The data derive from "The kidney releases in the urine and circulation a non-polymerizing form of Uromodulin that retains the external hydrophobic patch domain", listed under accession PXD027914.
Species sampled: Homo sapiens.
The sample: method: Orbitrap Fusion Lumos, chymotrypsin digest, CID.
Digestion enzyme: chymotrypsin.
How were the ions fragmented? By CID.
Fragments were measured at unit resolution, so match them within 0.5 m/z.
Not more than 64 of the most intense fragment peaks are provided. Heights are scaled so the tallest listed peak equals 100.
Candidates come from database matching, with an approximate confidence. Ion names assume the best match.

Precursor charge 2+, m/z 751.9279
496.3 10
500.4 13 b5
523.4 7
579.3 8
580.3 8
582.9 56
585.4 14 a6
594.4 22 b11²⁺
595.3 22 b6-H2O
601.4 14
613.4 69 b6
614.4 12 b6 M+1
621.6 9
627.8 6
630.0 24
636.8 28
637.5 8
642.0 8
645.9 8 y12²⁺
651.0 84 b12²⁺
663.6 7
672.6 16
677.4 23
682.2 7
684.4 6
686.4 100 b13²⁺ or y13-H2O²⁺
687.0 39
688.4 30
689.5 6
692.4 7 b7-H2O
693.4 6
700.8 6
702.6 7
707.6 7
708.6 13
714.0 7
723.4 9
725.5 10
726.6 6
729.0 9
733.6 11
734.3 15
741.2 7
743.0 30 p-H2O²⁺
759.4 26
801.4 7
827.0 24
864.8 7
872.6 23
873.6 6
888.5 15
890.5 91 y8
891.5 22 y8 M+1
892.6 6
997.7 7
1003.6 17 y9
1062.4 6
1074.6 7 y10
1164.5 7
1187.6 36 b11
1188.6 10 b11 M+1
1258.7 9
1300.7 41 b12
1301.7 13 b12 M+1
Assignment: LVSEALPKDSFIAL
Assignment confidence: very high, 99%
Chemical formula: C70H115N15O21; Calculated mass: 1501.8392 Da; Share of listed intensity explained: 52%; Bonds covered: 6 of 13; Source protein: Protocadherin-12 (PCDH12, Q9NPG4); Position in protein: 362-375; Organism: Homo sapiens; Residues whose order the peaks leave open: L1-V2, S3-E4, P7-F11, A13-L14